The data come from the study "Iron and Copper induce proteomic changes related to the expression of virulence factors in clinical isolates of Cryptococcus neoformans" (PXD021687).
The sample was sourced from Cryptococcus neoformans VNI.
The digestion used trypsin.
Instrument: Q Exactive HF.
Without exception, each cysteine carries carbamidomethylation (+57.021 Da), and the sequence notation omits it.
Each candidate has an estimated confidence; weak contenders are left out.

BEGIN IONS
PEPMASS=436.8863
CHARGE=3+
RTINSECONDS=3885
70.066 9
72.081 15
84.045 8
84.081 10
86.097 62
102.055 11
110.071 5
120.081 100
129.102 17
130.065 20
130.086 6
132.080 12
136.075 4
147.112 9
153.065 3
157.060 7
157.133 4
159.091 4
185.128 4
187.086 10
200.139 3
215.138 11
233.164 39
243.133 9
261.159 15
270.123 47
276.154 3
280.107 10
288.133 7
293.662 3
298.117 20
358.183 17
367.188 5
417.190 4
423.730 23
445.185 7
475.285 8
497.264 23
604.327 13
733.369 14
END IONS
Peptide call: EWFLEEAKEK (almost certain, 99%)
PTMs: none | Error: -2.1 ppm | From protein: Glucose-6-phosphate isomerase (CNAG_03916, J9VJ43) | Residues: 232-241 | Species: Cryptococcus neoformans | Observed mass: 1307.637 Da | Stretches of unproven order: E1-W2, A7-K8
Annotated peaks: [(147.11, "y1"), (276.15, "y2"), (475.29, "y4"), (604.33, "y5"), (733.37, "y6"), (367.19, "y6++"), (423.73, "y7++"), (497.26, "y8++"), (129.10, "y1-H2O"), (130.09, "y1-NH3"), (293.66, "y5-H2O++"), (358.18, "y6-H2O++"), (298.12, "b2-H2O"), (445.19, "b3-H2O"), (102.06, "a1"), (288.13, "a2"), (200.14, "internal AK"), (215.14, "internal LE-CO"), (233.16, "internal FL-CO"), (243.13, "internal LE"), (261.16, "internal FL"), (84.05, "immonium E-H2O"), (84.08, "immonium K-NH3"), (86.10, "immonium L/I"), (120.08, "immonium F"), (159.09, "immonium W")]